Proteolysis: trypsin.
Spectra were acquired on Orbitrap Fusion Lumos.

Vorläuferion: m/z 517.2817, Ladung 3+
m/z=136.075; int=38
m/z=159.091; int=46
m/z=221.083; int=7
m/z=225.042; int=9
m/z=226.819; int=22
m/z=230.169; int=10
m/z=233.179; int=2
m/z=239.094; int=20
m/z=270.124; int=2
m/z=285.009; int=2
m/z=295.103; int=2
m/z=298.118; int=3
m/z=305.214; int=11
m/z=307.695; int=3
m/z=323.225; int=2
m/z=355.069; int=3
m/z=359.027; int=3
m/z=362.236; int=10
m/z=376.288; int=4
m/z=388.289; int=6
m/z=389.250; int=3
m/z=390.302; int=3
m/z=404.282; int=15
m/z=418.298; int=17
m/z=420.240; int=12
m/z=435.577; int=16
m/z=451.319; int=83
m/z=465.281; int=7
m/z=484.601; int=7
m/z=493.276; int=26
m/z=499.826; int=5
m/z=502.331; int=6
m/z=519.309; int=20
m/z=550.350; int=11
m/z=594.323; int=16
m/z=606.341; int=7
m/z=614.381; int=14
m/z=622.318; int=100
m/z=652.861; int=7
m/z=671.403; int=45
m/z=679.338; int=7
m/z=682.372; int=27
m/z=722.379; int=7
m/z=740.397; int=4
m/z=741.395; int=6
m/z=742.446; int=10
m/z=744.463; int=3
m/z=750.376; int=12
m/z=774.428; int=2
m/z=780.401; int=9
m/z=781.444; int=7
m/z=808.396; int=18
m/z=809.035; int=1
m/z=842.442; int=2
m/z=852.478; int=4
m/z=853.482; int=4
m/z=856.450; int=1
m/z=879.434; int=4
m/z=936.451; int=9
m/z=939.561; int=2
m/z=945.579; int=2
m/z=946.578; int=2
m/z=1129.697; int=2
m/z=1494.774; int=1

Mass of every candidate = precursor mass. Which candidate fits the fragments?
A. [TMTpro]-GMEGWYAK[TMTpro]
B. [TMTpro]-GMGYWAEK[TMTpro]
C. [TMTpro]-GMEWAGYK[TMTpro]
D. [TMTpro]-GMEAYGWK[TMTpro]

It's C: [TMTpro]-GMEWAGYK[TMTpro]. b and y ion matches: 5 for A, 3 for B, 11 for C and 4 for D.

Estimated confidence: secure, 99%
Labelled peaks: 622.318 [b3] | 451.319 [y1] | 159.091 [W immonium] | 671.403 [y3] | 136.075 [Y immonium] | 493.276 [b2] | 808.396 [b4] | 594.323 [a3] | 614.381 [y2] | 305.214 [cleaved tag] | 742.446 [y4] | 362.236 [b1] | 780.401 [a4] | 936.451 [b6] | 465.281 [a2] | 879.434 [b5] | 307.695 [y2 2+]